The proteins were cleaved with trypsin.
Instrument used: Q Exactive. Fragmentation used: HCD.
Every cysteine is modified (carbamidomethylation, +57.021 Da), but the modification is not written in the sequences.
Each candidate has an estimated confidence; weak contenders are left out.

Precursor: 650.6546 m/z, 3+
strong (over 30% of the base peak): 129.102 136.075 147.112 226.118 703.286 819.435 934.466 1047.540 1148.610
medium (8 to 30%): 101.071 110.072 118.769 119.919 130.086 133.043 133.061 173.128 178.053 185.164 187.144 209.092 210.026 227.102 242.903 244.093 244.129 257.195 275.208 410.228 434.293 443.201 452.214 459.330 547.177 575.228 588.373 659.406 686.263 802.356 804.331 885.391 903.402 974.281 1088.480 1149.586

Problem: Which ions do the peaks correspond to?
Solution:
m/z 147.112: y1 +K
m/z 275.208: y2 +K
m/z 459.330: y4 +AI
m/z 588.373: y5 +E
m/z 659.406: y6 +A
m/z 819.435: y7 +C
m/z 410.228: y7^2
m/z 934.466: y8 +D
m/z 1047.540: y9 +I
m/z 1148.610: y10 +T
m/z 244.129: b2 +DK
m/z 575.228: b5 +TDD
m/z 703.286: b6 +Q
m/z 802.356: b7 +V
m/z 903.402: b8 +T
m/z 452.214: b8^2
m/z 129.102: y1-18
m/z 130.086: y1-17
m/z 257.195: y2-18
m/z 226.118: b2-18
m/z 227.102: b2-17
m/z 686.263: b6-17
m/z 885.391: b8-18
m/z 443.201: b8-18^2
m/z 244.093: int DQ
m/z 101.071: immonium Q
m/z 133.043: immonium C(cam)

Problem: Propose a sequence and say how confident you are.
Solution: DKTDDQVTIDCAEAIKK, 0.99

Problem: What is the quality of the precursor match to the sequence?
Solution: Theoretical m/z = 650.6543, thus error = +0.4 ppm.